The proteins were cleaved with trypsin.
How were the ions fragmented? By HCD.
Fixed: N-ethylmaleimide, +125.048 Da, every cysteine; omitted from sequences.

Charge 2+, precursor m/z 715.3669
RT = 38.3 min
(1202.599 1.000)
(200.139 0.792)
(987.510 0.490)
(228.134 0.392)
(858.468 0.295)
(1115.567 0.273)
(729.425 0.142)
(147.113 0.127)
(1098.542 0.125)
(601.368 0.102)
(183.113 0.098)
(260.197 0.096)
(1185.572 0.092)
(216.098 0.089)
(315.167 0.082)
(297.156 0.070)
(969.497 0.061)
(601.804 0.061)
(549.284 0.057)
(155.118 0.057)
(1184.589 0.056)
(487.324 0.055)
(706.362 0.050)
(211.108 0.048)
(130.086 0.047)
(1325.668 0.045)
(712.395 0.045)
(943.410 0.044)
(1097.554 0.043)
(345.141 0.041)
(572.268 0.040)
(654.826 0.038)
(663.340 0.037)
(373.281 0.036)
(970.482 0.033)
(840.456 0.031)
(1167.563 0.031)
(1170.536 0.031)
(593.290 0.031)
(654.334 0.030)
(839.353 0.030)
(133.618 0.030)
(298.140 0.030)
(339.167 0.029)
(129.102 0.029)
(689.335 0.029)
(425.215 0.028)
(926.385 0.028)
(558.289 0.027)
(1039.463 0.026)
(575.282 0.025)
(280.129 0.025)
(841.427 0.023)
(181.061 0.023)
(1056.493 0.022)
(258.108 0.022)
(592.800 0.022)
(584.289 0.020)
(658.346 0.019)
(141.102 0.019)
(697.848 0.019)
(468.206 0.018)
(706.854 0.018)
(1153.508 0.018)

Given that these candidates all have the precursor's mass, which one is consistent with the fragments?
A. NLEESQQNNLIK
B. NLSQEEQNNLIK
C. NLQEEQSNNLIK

B, that is, NLSQEEQNNLIK.

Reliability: secure, 99%
Peak assignments:
y1+ +K	147.113
y2+ +I	260.197
y3+ +L	373.281
y4+ +N	487.324
y5+ +N	601.368
y6+ +Q	729.425
y7+ +E	858.468
y8+ +E	987.510
y9+ +Q	1115.567
y9++	558.289
y10+ +S	1202.599
y10++	601.804
y11++ +L	658.346
b2+ +NL	228.134
b3+ +S	315.167
b5+ +QE	572.268
b8+ +EQN	943.410
b10+ +NL	1170.536
y1-H2O+	129.102
y1-NH3+	130.086
y6-NH3+	712.395
y7-H2O+	840.456
y8-H2O+	969.497
y8-NH3+	970.482
y9-H2O+	1097.554
y9-NH3+	1098.542
y9-H2O++	549.284
y10-H2O+	1184.589
y10-NH3+	1185.572
y10-H2O++	592.800
y10-NH3++	593.290
b2-NH3+	211.108
b3-H2O+	297.156
b3-NH3+	298.140
b4-H2O+	425.215
b8-NH3+	926.385
b10-NH3+	1153.508
a2+	200.139
p-H2O++	706.362
p-NH3++	706.854
int(SQ)	216.098
int(QE)	258.108
int(SQE)	345.141